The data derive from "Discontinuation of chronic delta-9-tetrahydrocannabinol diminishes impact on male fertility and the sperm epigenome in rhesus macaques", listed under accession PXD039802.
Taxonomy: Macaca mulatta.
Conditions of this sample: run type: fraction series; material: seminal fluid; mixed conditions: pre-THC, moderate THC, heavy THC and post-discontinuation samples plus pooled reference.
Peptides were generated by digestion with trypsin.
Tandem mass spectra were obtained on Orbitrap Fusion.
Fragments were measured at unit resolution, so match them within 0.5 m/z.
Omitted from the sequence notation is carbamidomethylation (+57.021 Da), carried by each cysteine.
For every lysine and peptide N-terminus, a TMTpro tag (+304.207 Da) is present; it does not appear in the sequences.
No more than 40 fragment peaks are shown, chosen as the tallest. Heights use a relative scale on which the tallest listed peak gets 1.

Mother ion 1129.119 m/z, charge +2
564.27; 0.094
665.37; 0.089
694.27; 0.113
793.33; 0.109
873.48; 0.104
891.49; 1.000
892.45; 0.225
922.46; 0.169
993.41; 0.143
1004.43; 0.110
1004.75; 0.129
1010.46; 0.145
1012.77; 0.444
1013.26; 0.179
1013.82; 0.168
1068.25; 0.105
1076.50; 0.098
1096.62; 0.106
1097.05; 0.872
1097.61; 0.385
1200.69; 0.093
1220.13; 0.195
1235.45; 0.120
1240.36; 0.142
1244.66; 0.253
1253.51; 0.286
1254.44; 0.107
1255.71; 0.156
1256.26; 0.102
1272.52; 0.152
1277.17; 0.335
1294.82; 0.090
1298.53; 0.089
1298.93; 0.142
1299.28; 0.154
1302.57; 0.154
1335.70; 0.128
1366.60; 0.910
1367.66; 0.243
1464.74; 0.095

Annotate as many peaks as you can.
564.27 [y2]; 665.37 [y3]; 694.27 [b3]; 793.33 [b4]; 873.48 [y5-H2O]; 891.49 [y5]; 892.45 [y5 M+1]; 922.46 [b5]; 993.41 [b6]; 1004.43 [y6]; 1235.45 [b8-H2O]; 1253.51 [b8]; 1254.44 [b8 M+1]; 1335.70 [y9]; 1366.60 [b9]; 1367.66 [b9 M+1]; 1464.74 [y10]

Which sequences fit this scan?
  MEEVEAM(ox)LLPETLK	0.99